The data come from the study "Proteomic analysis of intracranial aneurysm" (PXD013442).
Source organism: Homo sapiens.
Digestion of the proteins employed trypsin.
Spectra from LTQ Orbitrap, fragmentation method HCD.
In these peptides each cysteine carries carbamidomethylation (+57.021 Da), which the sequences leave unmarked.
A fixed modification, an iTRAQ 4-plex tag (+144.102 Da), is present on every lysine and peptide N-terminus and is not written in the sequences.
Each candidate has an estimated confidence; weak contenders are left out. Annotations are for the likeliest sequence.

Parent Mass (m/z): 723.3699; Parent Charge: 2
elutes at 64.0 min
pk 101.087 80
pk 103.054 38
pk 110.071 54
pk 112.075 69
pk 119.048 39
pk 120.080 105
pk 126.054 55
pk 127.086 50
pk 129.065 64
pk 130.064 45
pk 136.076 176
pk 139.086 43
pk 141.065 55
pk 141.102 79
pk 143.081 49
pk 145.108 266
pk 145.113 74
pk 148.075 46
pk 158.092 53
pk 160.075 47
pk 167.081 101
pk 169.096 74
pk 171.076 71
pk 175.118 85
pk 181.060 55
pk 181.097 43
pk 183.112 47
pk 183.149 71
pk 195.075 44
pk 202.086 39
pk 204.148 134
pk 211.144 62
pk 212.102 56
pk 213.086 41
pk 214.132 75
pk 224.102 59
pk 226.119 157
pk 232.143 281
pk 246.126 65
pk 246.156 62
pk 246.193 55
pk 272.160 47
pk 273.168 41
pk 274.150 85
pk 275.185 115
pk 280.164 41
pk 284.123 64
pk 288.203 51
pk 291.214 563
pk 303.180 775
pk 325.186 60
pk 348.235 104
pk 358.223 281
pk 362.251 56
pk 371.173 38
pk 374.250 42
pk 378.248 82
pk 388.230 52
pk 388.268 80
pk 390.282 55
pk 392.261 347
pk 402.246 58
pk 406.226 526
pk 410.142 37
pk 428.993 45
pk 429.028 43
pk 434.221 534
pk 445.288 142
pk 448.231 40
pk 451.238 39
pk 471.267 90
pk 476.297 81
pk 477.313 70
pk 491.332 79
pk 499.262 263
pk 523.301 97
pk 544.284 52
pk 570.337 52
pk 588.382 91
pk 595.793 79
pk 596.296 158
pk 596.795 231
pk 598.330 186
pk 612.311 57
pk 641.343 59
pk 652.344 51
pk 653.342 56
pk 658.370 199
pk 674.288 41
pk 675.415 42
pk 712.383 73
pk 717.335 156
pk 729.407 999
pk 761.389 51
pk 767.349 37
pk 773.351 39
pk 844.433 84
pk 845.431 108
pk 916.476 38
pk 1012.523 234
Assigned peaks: 175.12 -> y1, 288.20 -> y2, 448.23 -> y3, 658.37 -> y5, 729.41 -> y6, 844.43 -> y7, 1012.52 -> y9, 232.14 -> b1, 303.18 -> b2, 434.22 -> b3, 717.34 -> b6, 158.09 -> y1-NH3, 641.34 -> y5-NH3, 712.38 -> y6-NH3, 204.15 -> a1, 275.19 -> a2, 406.23 -> a3, 284.12 -> int PAD, 371.17 -> int PLC, 145.11 -> whole tag
Top hit: SAMPADAPLCLR, probability 0.99
PTMs: only the fixed ones
Elemental formula: C58[13C]3H104N17[15N]O18S2
Monoisotopic mass: 1444.7288 Da
Precursor mass error: -2.5 ppm
Intensity explained: 42%
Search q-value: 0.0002
Protein: Fibromodulin (FMOD, Q06828)
Position in protein: 358-369
Residues the ladder does not order: P4-A5, P8-L9